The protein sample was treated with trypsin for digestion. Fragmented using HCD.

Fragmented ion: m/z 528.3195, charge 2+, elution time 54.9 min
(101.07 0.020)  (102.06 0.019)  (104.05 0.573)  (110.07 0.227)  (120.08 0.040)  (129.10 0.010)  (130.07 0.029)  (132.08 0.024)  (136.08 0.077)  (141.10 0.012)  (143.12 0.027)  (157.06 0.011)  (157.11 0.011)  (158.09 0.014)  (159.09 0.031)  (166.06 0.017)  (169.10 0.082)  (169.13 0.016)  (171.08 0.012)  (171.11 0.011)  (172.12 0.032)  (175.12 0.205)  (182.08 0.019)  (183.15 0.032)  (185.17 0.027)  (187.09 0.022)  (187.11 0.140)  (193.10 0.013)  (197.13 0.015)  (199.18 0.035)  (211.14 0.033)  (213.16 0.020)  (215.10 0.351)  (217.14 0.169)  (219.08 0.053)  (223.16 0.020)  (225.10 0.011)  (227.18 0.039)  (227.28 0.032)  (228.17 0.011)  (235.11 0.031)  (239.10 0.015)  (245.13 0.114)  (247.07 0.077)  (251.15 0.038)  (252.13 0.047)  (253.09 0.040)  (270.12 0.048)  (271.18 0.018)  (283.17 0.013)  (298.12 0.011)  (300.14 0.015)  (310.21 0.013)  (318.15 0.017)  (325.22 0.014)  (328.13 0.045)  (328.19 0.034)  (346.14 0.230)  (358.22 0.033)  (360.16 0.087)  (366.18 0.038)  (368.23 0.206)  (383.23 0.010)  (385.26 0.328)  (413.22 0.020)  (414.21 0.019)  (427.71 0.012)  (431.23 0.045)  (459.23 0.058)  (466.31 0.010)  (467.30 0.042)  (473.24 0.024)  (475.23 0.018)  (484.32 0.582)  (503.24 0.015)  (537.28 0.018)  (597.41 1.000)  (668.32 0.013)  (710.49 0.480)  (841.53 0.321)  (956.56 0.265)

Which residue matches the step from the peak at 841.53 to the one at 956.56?
Difference 115.03, in line with aspartate (D) (residue mass 115.03).

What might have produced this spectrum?
VDMLIVPLR, probability 0.99

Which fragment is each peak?
175.12 y(1), 385.26 y(3), 484.32 y(4), 597.41 y(5), 710.49 y(6), 841.53 y(7), 956.56 y(8), 215.10 b(2), 346.14 b(3), 459.23 b(4), 157.11 y(1)-18, 158.09 y(1)-17, 271.18 y(2)-17, 368.23 y(3)-17, 466.31 y(4)-18, 467.30 y(4)-17, 328.13 b(3)-18, 187.11 a(2), 318.15 a(3), 431.23 a(4), 169.13 VP-28 internal, 183.15 PL-28 internal, 185.17 IV-28 internal, 197.13 VP internal, 199.18 LI-28 internal, 211.14 PL internal, 213.16 IV internal, 217.14 ML-28 internal, 219.08 DM-28 internal, 227.18 LI internal, 245.13 ML internal, 247.07 DM internal, 310.21 IVP internal, 358.22 MLI internal, 360.16 DML internal, 473.24 DMLI internal, 104.05 imm M